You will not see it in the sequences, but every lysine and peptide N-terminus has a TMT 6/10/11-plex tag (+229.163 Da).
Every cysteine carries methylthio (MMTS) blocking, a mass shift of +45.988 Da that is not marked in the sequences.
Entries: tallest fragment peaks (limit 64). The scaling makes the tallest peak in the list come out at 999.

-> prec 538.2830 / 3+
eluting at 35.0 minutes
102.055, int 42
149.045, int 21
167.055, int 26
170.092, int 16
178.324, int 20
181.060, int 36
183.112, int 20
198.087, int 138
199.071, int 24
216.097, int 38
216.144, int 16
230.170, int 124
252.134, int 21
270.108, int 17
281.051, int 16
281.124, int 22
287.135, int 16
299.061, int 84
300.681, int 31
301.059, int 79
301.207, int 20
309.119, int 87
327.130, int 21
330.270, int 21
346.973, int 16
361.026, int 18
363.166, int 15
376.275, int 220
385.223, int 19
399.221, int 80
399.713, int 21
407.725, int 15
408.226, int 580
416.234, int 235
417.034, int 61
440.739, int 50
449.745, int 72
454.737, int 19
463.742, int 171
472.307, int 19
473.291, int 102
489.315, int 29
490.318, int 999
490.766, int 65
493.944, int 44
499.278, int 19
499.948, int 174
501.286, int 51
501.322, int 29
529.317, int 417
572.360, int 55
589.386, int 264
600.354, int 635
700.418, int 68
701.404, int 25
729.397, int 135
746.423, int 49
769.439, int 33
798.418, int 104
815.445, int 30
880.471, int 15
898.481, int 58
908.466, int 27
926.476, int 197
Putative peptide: ADIAES[Phospho]QVNK, very strong, 99%
Modifications: phosphorylation on S6 | Theoretical neutral mass: 1611.8275 Da | Mass error: -0.2 ppm | Share of listed intensity explained: 60% | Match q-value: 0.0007 | Neutral mass: 1611.827 Da | Order not fixed by the main ion series: S6-Q7
Fragment annotation: 102.055 -> immonium E; 230.170 -> whole tag; 301.207 -> b1; 376.275 -> y1; 416.234 -> b2; 472.307 -> y2-H2O; 473.291 -> y2-NH3; 490.318 -> y2; 501.322 -> a3; 529.317 -> b3; 572.360 -> y3-NH3; 589.386 -> y3; 600.354 -> b4; 700.418 -> y4-NH3; 701.404 -> a5; 729.397 -> b5; 798.418 -> b6-H3PO4; 926.476 -> b7-H3PO4

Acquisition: The sample material stems from Mus musculus. Experimental condition: strain: C57BL/6J; material: quadriceps muscle; extract: TiO2 phosphopeptide enrichment (acetyl-lysine flow-through); sex: female; mixed groups: young, aged, aged + Corylin, pooled reference. Protein cleavage by trypsin. The instrument in this experiment was Orbitrap Fusion Lumos.